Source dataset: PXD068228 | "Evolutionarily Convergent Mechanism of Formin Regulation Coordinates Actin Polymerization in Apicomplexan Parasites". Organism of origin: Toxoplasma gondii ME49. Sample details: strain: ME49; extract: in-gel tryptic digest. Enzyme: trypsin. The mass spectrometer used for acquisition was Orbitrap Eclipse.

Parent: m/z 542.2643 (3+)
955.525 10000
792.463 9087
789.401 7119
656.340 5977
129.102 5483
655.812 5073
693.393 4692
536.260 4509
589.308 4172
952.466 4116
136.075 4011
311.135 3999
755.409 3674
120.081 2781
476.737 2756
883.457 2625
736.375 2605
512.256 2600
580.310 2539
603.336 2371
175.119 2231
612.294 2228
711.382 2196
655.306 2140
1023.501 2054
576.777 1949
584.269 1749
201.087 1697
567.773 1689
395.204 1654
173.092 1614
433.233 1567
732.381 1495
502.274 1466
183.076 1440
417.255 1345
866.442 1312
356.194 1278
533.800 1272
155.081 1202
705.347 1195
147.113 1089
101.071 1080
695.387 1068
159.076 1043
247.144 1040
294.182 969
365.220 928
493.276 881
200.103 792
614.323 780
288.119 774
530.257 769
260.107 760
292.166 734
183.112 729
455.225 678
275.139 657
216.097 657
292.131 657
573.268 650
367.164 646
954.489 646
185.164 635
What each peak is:
175.119  y1 +R
417.255  y3 +NK
603.336  y4 +W
732.381  y5 +E
789.401  y6 +G
395.204  y6++
952.466  y7 +Y
476.737  y7++
1023.501  y8 +A
512.256  y8++
576.777  y9++ +E
612.294  y10++ +A
655.812  y11++ +S
705.347  y12++ +V
216.097  b2 +QS
567.773  y9-H2O++
455.225  b5-H2O
584.269  b6-H2O
655.306  b7-H2O
101.071  a1
536.260  prec-H2O+++
288.119  internal-SAE
292.131  internal-AYG
136.075  Imm-Y
Peptide: QSVSAEAYGEWNKR
Match probability: 99%
Chemical formula: C70H105N21O24 | Calculated mass: 1623.7641 Da | Error: +4.3 ppm | Backbone bonds with an ion: 11 of 13 | Order taken from the database: Q1-S2, N12-K13